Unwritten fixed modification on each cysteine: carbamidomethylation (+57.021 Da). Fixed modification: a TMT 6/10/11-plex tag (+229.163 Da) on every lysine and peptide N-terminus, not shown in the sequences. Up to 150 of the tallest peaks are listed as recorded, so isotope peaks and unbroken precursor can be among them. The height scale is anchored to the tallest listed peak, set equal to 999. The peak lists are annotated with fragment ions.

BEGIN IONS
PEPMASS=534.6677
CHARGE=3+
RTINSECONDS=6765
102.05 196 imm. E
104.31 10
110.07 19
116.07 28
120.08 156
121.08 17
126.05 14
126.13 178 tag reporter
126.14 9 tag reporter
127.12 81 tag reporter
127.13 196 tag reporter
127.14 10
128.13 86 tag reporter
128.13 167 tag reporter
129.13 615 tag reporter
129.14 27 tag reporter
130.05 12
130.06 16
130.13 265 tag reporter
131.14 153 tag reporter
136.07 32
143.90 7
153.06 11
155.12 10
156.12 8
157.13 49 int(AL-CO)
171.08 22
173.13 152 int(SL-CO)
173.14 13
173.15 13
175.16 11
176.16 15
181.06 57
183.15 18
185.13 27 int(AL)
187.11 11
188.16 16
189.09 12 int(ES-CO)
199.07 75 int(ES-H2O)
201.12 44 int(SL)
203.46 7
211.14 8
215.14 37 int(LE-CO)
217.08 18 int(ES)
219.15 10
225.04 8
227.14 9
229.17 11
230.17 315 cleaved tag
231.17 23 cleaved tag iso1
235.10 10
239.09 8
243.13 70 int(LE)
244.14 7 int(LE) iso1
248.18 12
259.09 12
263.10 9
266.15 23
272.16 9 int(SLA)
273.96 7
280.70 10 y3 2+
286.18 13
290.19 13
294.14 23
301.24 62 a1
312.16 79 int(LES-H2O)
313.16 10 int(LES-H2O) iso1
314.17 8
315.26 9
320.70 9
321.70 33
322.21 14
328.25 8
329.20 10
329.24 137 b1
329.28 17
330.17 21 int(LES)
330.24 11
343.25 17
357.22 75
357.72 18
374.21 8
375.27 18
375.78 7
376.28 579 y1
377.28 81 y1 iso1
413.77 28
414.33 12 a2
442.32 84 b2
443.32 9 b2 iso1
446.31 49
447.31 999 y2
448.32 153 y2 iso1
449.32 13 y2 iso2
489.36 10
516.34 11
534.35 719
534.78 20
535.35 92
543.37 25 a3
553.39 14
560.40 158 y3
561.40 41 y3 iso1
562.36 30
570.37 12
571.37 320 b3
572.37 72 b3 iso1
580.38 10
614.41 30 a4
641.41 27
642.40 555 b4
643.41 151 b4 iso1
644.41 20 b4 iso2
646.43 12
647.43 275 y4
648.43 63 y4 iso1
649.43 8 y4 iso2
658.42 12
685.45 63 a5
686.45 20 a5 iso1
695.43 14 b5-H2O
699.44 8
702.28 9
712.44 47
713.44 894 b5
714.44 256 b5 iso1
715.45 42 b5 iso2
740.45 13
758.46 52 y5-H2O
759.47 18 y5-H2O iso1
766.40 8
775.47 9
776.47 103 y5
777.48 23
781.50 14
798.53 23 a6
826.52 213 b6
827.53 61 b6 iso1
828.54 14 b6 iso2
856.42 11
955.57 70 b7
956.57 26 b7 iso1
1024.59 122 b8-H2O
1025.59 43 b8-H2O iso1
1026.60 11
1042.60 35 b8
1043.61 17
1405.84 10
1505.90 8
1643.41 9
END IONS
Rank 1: VLEAALESLAK
Confidence: 99%
Molecular formula: C67[13C]8H130N14[15N]2O21
Calculated monoisotopic mass: 1600.9806 Da
Cleavages seen: 10 of 10
Protein: Histidine-rich glycoprotein (FETUB, A0A8C0NY37)
Protein's organism: Canis lupus
Order not shown by the fragments: none

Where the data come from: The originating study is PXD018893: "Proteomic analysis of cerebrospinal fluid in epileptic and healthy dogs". The sample was prepared from Canis lupus familiaris. Sample details: material: cerebrospinal fluid. Protease used: trypsin. Analysis was carried out on Q Exactive Plus.